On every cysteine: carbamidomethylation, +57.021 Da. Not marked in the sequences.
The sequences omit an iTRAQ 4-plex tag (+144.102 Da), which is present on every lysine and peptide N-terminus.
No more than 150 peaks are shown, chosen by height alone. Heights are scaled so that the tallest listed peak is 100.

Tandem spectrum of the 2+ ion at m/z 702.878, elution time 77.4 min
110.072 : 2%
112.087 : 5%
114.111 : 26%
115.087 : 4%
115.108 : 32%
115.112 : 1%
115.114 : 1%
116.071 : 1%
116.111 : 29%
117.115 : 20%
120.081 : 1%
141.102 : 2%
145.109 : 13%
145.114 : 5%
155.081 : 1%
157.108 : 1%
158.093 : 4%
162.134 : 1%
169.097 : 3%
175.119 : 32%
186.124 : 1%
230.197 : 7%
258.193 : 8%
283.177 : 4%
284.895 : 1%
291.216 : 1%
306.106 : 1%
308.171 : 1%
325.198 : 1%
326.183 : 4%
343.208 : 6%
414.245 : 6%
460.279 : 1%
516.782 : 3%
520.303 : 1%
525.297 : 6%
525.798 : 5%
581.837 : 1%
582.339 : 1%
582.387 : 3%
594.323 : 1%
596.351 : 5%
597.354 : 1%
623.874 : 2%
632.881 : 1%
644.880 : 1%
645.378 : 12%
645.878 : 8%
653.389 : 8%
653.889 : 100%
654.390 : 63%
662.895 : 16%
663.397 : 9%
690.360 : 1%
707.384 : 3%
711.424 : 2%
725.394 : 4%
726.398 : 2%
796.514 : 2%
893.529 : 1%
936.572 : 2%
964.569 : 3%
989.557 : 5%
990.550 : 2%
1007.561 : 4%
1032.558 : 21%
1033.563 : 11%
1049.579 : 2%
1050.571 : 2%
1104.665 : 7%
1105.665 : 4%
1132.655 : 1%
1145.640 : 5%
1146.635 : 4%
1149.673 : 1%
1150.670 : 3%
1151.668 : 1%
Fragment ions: y1 = 175.119, y3 = 343.208, y4 = 414.245, b1 = 258.193, b4 = 582.387, b5 = 711.424, y1-18 = 157.108, y1-17 = 158.093, y3-18 = 325.198, y3-17 = 326.183, y6-98 = 596.351, y7-98 = 725.394, y10-98 = 1049.579, y10-98^2+ = 525.297, b7-98 = 893.529, b8-98 = 964.569, b10-98 = 1132.655, a1 = 230.197, precursor-98^2+ = 653.889, internal PA-28 = 141.102, internal PA = 169.097, imm(R-17) = 112.087, intact tag = 145.109, tag reporter = 114.111, tag reporter = 115.108, tag reporter = 115.112, tag reporter = 115.114, tag reporter = 116.111, tag reporter = 117.115, y10-98^2+ iso1 = 525.798, y6-98 iso1 = 597.354, precursor-98^2+ iso1 = 654.390, y7-98 iso1 = 726.398
Possible sequences:
#1 LPARELS[+79.9663]APAR [secure, 99%]
Mods: phosphorylation on S7
Matched intensity: 71%
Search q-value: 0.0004
Protein: Iron-sulfur cluster assembly enzyme ISCU (Iscu, Q9D7P6)
Position in protein: 24-34

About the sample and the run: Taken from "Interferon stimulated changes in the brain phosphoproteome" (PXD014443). The sample is from Mus musculus. Conditions of this sample: material: primary astrocytes; extract: singly phosphorylated peptides; fraction: 2. Protease used: trypsin. Instrument: Q Exactive.